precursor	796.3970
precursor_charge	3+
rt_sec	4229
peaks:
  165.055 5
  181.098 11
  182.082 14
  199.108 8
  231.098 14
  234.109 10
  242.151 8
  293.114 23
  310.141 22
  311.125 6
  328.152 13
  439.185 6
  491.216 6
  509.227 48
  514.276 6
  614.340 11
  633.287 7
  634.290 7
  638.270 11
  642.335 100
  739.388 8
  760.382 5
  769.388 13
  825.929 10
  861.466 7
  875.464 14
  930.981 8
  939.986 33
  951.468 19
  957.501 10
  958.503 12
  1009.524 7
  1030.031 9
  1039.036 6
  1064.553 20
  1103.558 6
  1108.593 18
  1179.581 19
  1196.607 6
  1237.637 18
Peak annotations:
  182.082 y1
  311.125 y2
  509.227 y4
  638.270 y5
  514.276 b6
  642.335 b7
  739.388 b8
  951.468 b10
  1064.553 b11
  1179.581 b12
  769.388 b15++
  825.929 b16++
  875.464 b17++
  939.986 b18++
  1039.036 b20++
  1103.558 b21++
  293.114 y2-H2O
  491.216 y4-H2O
  760.382 b15-H2O++
  930.981 b18-H2O++
  1030.031 b20-H2O++
  614.340 a7
  181.098 internal PT-H2O
  199.108 internal PT
  231.098 internal TE
  310.141 internal PPD
  328.152 internal EPT
Candidates, best first:
  RGVGGSQPPDIDKTELVEPTEY [0.99]
PTMs: none
Molecular formula: C103H163N27O38
Mass error: +1.6 ppm
Share of listed intensity explained: 79%
Protein match: Aminopeptidase N (ANPEP, P15144)
Taxon: Homo sapiens
Neutral mass: 2386.169 Da
Stretches of unproven order: R1-S6, P9-D10, K13-E15, P19-T20

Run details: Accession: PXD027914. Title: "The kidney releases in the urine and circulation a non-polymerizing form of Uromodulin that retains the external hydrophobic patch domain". The sample derives from Homo sapiens. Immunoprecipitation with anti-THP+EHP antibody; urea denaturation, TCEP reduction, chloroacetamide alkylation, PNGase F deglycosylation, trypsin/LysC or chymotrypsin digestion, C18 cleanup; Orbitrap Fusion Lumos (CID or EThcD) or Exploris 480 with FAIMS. Sample conditions: method: Orbitrap Fusion Lumos, chymotrypsin digest, EThcD. Proteins were cut into peptides with chymotrypsin. Frag. method: HCD.